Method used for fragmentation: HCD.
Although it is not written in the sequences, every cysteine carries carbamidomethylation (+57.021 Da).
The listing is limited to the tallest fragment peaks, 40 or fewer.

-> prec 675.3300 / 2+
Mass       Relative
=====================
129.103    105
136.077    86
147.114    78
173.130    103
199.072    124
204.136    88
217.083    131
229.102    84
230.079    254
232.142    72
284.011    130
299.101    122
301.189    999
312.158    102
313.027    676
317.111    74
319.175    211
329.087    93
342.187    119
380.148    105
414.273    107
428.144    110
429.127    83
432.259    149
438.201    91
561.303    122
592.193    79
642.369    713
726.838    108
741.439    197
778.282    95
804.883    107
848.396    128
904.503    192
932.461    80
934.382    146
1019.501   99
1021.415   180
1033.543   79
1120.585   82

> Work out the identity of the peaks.
147.11  y1+
204.14  y2+
301.19  y3+
414.27  y4+
642.37  y6+
741.44  y7+
904.50  y8+
1033.54  y9+
1120.59  y10+
230.08  b2+
317.11  b3+
129.10  y1-H2O+
299.10  b3-H2O+
428.14  b4-H2O+
429.13  b4-NH3+
592.19  b5-NH3+
199.07  internal SE-H2O
217.08  internal SE
229.10  internal PM
342.19  internal PML
380.15  internal SEY
136.08  Y immonium

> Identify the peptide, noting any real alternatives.
DNSEYVPMLPGK
Posterior probability: 0.99
Also possible: none close

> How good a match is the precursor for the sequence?
The m/z should be 675.3239 in theory, so the error is +9.0 ppm.

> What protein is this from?
Insulin receptor substrate 4 (IRS4, O14654), residues 824 to 835.

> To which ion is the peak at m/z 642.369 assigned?
m/z 642.369, ion y6+, the last 6 residues (PMLPGK), charge 1+.

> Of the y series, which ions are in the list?
y1, y2, y3, y4, y6, y7, y8, y9 and y10.